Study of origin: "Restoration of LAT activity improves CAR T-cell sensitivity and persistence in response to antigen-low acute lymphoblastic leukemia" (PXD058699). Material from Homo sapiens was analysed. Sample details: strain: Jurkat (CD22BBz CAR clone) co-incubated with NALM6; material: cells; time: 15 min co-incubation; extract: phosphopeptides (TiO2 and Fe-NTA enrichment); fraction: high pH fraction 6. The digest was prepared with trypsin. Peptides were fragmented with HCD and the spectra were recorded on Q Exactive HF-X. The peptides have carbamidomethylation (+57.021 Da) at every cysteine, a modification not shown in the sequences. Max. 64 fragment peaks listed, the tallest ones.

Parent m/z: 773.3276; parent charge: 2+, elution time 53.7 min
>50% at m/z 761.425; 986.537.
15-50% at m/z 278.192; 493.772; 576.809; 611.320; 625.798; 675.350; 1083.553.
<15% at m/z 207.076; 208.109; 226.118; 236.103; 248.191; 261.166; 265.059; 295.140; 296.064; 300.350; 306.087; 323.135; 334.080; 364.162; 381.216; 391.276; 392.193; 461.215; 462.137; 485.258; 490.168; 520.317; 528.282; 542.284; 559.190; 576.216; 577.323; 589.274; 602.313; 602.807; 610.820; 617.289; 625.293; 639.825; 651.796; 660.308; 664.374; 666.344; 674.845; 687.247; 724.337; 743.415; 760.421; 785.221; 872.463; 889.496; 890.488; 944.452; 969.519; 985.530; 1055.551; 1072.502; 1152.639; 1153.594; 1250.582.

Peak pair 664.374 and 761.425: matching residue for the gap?
The gap comes to 97.051. The residue that fits is proline (P), residue mass 97.053.

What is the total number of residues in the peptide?
Length: 14 residues.

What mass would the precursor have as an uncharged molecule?
In daltons, 1544.641, from (m/z − 1.00728) × 2.

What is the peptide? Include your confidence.
AGS(ph)PS(ph)PQPSGELPR(+6), firm

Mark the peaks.
y2 = 278.192 | y3 = 391.276 | y4 = 520.317 | y6 = 664.374 | y7 = 761.425 | y7++ = 381.216 | y9 = 986.537 | y9++ = 493.772 | y11 = 1250.582 | y11++ = 625.798 | b3 = 296.064 | b7 = 785.221 | y2-NH3 = 261.166 | y7-H2O = 743.415 | y8-NH3 = 872.463 | y9-NH3 = 969.519 | y9-NH3++ = 485.258 | y10-H3PO4 = 1055.551 | y10-H3PO4++ = 528.282 | y11-H3PO4++ = 576.809 | y11-NH3++ = 617.289 | y12-H3PO4++ = 660.308 | b4-H3PO4 = 295.140 | b5-H3PO4 = 462.137 | b6-H3PO4 = 559.190 | b7-H3PO4 = 687.247 | p-H3PO4++ = 724.337 | int(PQ) = 226.118 | int(S(ph)P) = 265.059 | int(PS(ph)PQ) = 490.168

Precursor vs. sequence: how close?
Since the calculated m/z is 773.3257, the error works out to +2.4 ppm.

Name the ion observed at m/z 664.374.
m/z 664.374, ion y6, the last 6 residues (SGELPR), charge 1+.

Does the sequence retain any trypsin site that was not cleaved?
Count: 0.

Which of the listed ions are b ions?
b3 and b7.